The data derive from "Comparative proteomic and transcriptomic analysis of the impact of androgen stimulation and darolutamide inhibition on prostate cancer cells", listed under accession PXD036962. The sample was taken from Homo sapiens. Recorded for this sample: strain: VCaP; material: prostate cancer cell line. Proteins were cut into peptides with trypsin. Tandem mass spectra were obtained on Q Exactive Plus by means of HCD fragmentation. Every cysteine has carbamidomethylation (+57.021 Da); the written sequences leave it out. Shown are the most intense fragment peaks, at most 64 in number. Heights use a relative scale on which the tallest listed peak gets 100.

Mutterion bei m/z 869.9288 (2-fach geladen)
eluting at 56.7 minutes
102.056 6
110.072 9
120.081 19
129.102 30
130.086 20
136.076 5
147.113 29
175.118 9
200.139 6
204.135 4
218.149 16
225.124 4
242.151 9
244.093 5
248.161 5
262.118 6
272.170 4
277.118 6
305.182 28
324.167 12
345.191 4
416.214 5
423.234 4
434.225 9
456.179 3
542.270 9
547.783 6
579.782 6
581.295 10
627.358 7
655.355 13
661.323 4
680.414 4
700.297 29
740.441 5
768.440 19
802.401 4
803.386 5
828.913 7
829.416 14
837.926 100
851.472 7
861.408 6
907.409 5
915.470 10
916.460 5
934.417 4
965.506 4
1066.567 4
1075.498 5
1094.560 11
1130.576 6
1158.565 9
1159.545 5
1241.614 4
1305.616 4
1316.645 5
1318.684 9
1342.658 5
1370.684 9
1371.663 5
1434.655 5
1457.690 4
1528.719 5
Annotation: 147.113 y1 +K; 218.149 y2 +A; 305.182 y3 +S; 434.225 y4 +E; 581.295 y5 +F; 542.270 b5; 655.355 b6 +L; 768.440 b7 +L; 915.470 b8 +M[Oxidation]; 1158.565 b10 +NE; 579.782 b10^2+; 1305.616 b11 +F; 1434.655 b12 +E; 129.102 y1-H2O; 130.086 y1-NH3; 200.139 y2-H2O; 416.214 y4-H2O; 851.472 b8-CH4SO; 1094.560 b10-CH4SO; 627.358 a6; 740.441 a7; 837.926 precursor-CH4SO^2+; 861.408 precursor-NH3^2+; 102.056 Imm-E; 120.081 Imm-F
Top hit: RGEAQLLM[Oxidation]NEFESAK 0.99
Modified residues: oxidation on M8
Molecular formula: C73H119N21O26S
Theoretical neutral mass: 1737.8356 Da
Error: +4.3 ppm
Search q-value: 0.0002
Source protein: Peptidyl-prolyl cis-trans isomerase FKBP5 (FKBP5, Q13451)
Neutral mass: 1737.843 Da
Residues the ladder does not order: R1-Q5, N9-E10